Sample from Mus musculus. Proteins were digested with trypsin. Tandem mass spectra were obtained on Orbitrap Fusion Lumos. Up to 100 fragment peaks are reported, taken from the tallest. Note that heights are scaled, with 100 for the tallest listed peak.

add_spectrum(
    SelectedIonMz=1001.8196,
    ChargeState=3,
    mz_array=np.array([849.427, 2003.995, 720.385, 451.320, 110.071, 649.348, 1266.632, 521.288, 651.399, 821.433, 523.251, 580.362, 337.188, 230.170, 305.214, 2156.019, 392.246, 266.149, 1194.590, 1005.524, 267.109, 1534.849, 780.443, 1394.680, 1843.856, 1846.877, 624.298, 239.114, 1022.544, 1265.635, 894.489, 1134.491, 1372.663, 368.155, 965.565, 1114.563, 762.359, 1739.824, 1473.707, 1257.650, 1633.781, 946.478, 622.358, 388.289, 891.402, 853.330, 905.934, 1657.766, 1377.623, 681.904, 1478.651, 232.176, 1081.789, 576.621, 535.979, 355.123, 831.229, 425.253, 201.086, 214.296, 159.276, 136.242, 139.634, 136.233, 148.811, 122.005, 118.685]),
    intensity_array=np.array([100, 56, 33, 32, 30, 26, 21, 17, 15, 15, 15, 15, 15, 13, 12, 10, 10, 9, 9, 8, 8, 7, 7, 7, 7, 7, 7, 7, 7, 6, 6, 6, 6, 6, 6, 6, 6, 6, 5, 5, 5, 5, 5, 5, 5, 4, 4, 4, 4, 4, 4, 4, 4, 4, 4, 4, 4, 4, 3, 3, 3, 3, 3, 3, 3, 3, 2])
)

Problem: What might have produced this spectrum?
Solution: [+304.2071]-SEQAEPPAAADTHEAGDQNEAEK[+304.2071]
Posterior probability: 0.99

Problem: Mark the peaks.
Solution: 110.07 is immonium H, 201.09 is internal AE, 239.11 is internal TH, 266.15 is internal PPA, 267.11 is internal HE, 305.21 is intact tag, 337.19 is internal PPAA, 368.16 is internal THE, 392.25 is b1, 451.32 is y1, 521.29 is b2, 523.25 is internal PPAAAD, 580.36 is y2, 649.35 is b3, 651.40 is y3, 720.39 is b4, 780.44 is y4, 821.43 is a5, 849.43 is b5, 894.49 is y5, 946.48 is b6, 1005.52 is y6-NH3, 1022.54 is y6, 1114.56 is b8, 1194.59 is y8, 1265.64 is y9, 1394.68 is y10